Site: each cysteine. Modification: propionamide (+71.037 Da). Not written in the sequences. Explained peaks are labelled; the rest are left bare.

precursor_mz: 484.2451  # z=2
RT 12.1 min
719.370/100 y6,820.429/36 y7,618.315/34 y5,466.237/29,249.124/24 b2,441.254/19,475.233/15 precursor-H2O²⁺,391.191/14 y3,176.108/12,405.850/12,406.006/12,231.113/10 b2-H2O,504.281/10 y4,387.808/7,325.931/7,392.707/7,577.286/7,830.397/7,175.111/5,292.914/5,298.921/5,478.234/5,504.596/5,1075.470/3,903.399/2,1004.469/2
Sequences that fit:
- FTTNLTDR	confident
PTMs: none; Elemental formula: C41H66N12O15; Theoretical neutral mass: 966.4771 Da; Mass error: -1.5 ppm; Share of listed intensity explained: 62%; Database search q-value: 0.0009; Precursor neutral mass: 966.476 Da; Residues the ladder does not order: T6-R8

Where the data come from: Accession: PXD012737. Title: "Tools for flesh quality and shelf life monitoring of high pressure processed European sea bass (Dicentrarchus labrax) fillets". Sample source (organism): Dicentrarchus labrax. Protease used: trypsin. For these measurements the instrument was TripleTOF 5600.